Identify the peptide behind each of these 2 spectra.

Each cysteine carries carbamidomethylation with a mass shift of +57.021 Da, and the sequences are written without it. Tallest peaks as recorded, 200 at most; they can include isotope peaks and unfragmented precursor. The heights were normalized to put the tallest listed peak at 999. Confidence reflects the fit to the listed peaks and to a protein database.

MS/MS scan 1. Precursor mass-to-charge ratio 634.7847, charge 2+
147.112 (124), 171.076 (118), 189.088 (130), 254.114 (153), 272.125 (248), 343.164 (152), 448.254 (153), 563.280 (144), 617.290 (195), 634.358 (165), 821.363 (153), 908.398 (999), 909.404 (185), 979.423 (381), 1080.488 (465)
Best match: STTASEEDVSSR (99%)
Precursor mass error: +1.6 ppm
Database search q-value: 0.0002
Neutral mass: 1267.555 Da
Residues the ladder does not order: S1-T2, V9-R12
Peaks accounted for: 448.254 [y(4)], 563.280 [y(5)], 821.363 [y(7)], 908.398 [y(8)], 979.423 [y(9)], 1080.488 [y(10)], 189.088 [b(2)], 171.076 [b(2)-H2O], 272.125 [b(3)-H2O], 343.164 [b(4)-H2O], 909.404 [y(8) M+1]

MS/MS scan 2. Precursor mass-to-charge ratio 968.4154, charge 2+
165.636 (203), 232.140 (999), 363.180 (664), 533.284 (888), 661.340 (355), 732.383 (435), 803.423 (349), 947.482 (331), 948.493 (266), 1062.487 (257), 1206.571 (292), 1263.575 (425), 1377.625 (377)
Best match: EGGGSGGGGGGGSDGSAAQGLMGR (90%)
Precursor mass error: +1.3 ppm
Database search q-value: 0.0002
Neutral mass: 1934.816 Da
Residues the ladder does not order: E1-G8, G12-S13, G15-S16, G20-L21, G23-R24
Peaks accounted for: 232.140 [y(2)], 363.180 [y(3)], 533.284 [y(5)], 661.340 [y(6)], 732.383 [y(7)], 803.423 [y(8)], 947.482 [y(10)], 1062.487 [y(11)], 1206.571 [y(13)], 1263.575 [y(14)], 1377.625 [y(16)], 948.493 [y(10) M+1]

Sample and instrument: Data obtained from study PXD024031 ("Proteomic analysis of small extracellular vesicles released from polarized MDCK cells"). The sample was sourced from Canis lupus familiaris. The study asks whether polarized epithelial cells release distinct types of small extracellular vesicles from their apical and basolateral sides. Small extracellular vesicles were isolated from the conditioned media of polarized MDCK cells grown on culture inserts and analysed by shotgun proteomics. Sample details: strain: MDCK; material: small extracellular vesicles (100,000 g pellet) from conditioned medium; medium: culture medium without fetal bovine serum. The proteins had been digested by trypsin. Instrument used: Q Exactive.